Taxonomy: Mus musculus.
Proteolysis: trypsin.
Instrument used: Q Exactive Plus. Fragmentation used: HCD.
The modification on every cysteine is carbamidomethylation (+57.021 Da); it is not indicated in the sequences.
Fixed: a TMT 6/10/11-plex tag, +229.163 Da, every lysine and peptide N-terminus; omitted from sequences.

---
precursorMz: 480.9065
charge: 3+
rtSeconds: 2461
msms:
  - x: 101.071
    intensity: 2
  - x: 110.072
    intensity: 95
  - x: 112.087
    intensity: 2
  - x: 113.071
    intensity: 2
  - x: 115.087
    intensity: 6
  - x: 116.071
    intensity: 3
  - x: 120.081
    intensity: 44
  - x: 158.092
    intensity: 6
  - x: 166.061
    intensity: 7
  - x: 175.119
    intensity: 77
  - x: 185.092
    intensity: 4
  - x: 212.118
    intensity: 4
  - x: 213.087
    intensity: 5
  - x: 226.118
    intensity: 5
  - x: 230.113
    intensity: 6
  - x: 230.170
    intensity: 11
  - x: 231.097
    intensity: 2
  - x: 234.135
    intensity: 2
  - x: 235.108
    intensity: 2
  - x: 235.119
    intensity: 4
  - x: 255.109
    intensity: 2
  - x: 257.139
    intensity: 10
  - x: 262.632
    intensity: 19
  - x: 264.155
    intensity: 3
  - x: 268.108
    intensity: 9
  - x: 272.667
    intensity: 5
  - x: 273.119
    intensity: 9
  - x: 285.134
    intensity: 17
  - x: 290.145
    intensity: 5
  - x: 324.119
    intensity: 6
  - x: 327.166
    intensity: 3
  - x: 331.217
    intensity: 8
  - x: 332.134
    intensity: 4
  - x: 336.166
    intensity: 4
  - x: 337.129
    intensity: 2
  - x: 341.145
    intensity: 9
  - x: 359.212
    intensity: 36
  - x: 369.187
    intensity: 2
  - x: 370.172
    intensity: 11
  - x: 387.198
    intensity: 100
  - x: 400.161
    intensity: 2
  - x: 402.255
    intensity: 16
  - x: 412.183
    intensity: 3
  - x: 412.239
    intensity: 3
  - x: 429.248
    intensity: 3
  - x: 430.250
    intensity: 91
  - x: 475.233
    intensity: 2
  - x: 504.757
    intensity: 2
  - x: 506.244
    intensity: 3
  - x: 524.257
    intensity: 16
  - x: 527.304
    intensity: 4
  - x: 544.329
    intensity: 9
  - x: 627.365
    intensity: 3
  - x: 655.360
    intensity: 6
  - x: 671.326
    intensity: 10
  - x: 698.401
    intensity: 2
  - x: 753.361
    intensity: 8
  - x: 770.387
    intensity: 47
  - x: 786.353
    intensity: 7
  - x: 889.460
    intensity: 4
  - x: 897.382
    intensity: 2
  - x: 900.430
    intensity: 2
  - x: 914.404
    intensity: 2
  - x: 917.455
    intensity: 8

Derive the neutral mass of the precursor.
1439.698 Da, obtained as 3 × (m/z − 1.00728).

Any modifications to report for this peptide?
No.

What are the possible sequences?
EAPQDFHPDR
Certainty: 99%
Not ruled out: none close

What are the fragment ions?
- y3, 387.198
- immonium H, 110.072
- b2, 430.250
- y1, 175.119
- b5, 770.387
- immonium F, 120.081
- b1, 359.212
- y4^2, 262.632
- internal FH, 285.134
- y4, 524.257
- a2, 402.255
- cleaved tag, 230.170
- y3-17, 370.172
- y5, 671.326
- internal FH-28, 257.139
- internal PQD, 341.145
- y2-17, 273.119
- a1, 331.217
- b6, 917.455
- b5-17, 753.361
- y6, 786.353
- y1-17, 158.092
- b4, 655.360
- y2, 290.145
- internal PQ, 226.118
- internal PD, 213.087
- a6, 889.460
- b3, 527.304
- internal HP, 235.119
- internal PD-28, 185.092
- y5^2, 336.166
- internal APQD, 412.183
- a4, 627.365
- y4-18, 506.244
- b2-18, 412.239
- immonium R-17, 112.087
- y7, 914.404
- y3-18, 369.187
- y7-17, 897.382
- immonium Q, 101.071
- b6-17, 900.430
- internal DFH, 400.161
- parent-17^3, 475.233

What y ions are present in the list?
y1, y2, y3, y4, y5, y6 and y7.

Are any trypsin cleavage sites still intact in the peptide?
No site was missed.